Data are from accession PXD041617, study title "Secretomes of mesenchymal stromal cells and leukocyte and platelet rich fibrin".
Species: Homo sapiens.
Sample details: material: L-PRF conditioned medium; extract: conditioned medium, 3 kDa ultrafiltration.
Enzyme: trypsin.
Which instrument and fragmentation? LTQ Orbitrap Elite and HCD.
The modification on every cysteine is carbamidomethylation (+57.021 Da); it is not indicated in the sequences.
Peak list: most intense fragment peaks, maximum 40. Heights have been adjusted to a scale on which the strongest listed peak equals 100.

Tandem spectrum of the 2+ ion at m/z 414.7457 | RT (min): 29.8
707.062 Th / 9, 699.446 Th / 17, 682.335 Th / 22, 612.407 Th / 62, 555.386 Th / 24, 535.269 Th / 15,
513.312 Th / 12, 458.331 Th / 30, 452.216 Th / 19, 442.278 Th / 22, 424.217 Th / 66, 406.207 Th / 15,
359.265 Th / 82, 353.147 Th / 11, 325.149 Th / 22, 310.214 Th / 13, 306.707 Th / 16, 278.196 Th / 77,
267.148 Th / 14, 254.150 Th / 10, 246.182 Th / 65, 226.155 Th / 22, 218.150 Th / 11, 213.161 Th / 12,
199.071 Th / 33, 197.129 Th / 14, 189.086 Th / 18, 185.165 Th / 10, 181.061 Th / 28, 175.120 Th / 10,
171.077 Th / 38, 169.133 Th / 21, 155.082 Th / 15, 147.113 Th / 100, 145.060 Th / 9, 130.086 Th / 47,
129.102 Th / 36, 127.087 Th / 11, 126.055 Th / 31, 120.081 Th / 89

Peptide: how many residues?
A total of 8 residues.

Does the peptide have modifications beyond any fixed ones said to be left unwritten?
No, nothing to report.

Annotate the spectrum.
[(147.113, "y1"), (246.182, "y2"), (359.265, "y3"), (458.331, "y4"), (555.386, "y5"), (278.196, "y5^2"), (612.407, "y6"), (306.707, "y6^2"), (699.446, "y7"), (129.102, "y1-H2O"), (130.086, "y1-NH3"), (199.071, "b2-H2O"), (353.147, "b4-H2O"), (452.216, "b5-H2O"), (189.086, "a2"), (127.087, "internal GP-CO"), (145.060, "internal SG"), (155.082, "internal GP"), (169.133, "internal PV-CO"), (185.165, "internal VL-CO"), (197.129, "internal PV"), (213.161, "internal VL"), (254.150, "internal GPV"), (310.214, "internal PVL")]

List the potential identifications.
ESGPVLVK (very high)